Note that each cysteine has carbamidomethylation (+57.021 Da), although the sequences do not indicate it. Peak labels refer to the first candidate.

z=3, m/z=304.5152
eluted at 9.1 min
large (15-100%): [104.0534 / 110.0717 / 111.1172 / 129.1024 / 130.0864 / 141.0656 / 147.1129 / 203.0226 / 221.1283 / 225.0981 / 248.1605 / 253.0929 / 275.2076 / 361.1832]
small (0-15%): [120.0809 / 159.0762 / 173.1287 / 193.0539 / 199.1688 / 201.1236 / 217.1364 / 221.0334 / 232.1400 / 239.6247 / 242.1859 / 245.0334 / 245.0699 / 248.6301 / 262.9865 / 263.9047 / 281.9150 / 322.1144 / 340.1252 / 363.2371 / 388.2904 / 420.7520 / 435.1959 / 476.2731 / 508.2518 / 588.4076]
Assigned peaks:
Imm-H	110.0717
y1-H2O	129.1024
y1-NH3	130.0864
y1	147.1129
a2	159.0762
y2	275.2076
internal DHS-H2O	322.1144
internal DHS	340.1252
y6++	363.2371
y3	388.2904
y7++	420.7520
y5	588.4076
Interpretation: ADHSLLKK (99%)
Formula: C40H70N12O12 | Error: +0.2 ppm | Residues the ladder does not order: S4-L5

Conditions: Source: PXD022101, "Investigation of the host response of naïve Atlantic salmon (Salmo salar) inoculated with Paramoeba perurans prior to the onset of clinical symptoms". Taxonomy: Salmo salar. Sample conditions: material: blood serum. Enzymatic digestion was performed using trypsin. Fragmentation by HCD; spectra measured on Q Exactive.